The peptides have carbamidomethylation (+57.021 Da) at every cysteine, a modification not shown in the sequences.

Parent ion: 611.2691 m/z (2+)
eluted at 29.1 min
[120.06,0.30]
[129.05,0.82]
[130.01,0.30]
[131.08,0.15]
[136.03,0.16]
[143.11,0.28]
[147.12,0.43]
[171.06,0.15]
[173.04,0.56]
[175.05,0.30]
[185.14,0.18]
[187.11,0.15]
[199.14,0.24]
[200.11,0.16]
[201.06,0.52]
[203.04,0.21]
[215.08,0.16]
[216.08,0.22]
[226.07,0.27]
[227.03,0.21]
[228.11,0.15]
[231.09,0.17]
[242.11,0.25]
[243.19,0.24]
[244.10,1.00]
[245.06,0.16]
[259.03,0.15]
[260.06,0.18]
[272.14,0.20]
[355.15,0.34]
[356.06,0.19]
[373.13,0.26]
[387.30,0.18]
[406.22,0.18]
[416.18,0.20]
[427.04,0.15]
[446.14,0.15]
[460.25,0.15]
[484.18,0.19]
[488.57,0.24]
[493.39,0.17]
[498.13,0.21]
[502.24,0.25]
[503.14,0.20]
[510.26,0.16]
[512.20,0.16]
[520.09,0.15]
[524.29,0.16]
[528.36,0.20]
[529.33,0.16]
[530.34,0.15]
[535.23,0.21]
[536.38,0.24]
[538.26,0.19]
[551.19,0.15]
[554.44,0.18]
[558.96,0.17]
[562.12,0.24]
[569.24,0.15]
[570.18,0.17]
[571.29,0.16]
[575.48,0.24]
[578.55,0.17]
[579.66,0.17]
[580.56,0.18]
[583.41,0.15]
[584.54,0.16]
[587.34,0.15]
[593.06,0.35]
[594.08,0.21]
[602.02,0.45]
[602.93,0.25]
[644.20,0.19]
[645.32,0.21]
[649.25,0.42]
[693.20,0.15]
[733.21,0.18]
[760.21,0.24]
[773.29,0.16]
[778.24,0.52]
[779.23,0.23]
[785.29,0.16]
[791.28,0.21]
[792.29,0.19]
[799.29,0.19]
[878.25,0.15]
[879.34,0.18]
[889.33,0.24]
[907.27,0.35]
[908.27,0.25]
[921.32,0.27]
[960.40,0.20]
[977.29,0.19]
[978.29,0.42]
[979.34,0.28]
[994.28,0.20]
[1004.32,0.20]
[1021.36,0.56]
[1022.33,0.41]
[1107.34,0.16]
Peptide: AENEEFEEPK
Est. probability: 99%
Formula: C52H76N12O22
Theoretical neutral mass: 1220.5197 Da
Error: +3.2 ppm
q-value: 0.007
Order taken from the database: A1-E2
Interpreted peaks: {"F immonium": 120.06, "y1-H2O": 129.05, "y1": 147.12, "a2": 173.04, "b2": 201.06, "y2-H2O": 226.07, "y2": 244.10, "y3-H2O": 355.15, "y3": 373.13, "b4-NH3": 427.04, "y4-H2O": 484.18, "y4": 502.24, "prec-H2O(2+)": 602.02, "y5": 649.25, "y6": 778.24, "y6 isotope": 779.23, "y7-H2O": 889.33, "y7": 907.27, "y7 isotope": 908.27, "b8": 978.29, "b8 isotope": 979.34, "y8-NH3": 1004.32, "y8": 1021.36, "y8 isotope": 1022.33}

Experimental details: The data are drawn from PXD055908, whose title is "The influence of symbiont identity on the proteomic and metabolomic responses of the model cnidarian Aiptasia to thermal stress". In terms of species, the sample is from Exaiptasia diaphana. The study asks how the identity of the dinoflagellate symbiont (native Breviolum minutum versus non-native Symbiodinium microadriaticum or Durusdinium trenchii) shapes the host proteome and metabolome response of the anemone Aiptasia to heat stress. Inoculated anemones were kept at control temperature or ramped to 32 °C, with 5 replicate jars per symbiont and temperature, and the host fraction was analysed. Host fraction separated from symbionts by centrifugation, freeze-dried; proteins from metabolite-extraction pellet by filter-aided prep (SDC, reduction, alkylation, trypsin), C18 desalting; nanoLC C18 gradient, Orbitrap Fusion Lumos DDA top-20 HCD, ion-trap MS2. Digestion of the proteins employed trypsin. Instrument: Orbitrap Fusion Lumos, HCD. Fragment tolerance: 0.5 m/z.